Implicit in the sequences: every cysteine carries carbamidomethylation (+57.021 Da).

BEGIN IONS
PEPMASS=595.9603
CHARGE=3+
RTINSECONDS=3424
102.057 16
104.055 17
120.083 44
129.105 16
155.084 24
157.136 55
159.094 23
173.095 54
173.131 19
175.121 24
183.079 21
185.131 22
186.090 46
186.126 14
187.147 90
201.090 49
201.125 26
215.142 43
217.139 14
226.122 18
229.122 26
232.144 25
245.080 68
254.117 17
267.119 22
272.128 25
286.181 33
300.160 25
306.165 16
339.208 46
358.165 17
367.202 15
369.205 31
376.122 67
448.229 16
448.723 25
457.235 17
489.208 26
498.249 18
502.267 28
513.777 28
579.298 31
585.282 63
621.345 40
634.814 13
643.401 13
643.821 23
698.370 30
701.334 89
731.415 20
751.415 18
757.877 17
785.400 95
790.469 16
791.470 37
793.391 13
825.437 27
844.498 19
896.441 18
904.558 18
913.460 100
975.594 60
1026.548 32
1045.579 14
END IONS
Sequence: EAAIDEMIQSLSEHGR
Confidence: 99%
PTMs: none; Chemical formula: C73H120N22O28S; Precursor mass error: +12.7 ppm; Share of listed intensity explained: 63%; Backbone bonds with an ion: 14 of 15; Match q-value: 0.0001; Order not shown by the fragments: E1-A2
Peak assignments:
* 175.121 = y_1
* 232.144 = y_2
* 369.205 = y_3
* 498.249 = y_4
* 585.282 = y_5
* 698.370 = y_6
* 785.400 = y_7
* 913.460 = y_8
* 457.235 = y_8++
* 1026.548 = y_9
* 513.777 = y_9++
* 579.298 = y_10++
* 643.821 = y_11++
* 701.334 = y_12++
* 757.877 = y_13++
* 793.391 = y_14++
* 201.090 = b_2
* 272.128 = b_3
* 896.441 = y_8-NH3
* 448.229 = y_8-H2O++
* 448.723 = y_8-NH3++
* 634.814 = y_11-H2O++
* 183.079 = b_2-H2O
* 254.117 = b_3-H2O
* 367.202 = b_4-H2O
* 102.057 = a_1
* 173.095 = a_2
* 157.136 = internal AI-CO
* 173.131 = internal SL-CO
* 185.131 = internal AI
* 201.125 = internal SL
* 229.122 = internal ID
* 245.080 = internal DE
* 300.160 = internal AID
* 358.165 = internal IDE
* 376.122 = internal DEM
* 489.208 = internal IDEM
* 104.055 = immonium M

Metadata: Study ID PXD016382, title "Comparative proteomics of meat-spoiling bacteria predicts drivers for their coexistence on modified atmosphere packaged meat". Recorded for this sample: material: bacterial cells; medium: meat simulation medium; time: exponential growth phase. The peptides result from digestion with trypsin. Precursors were fragmented using HCD; instrument: Q Exactive HF-X.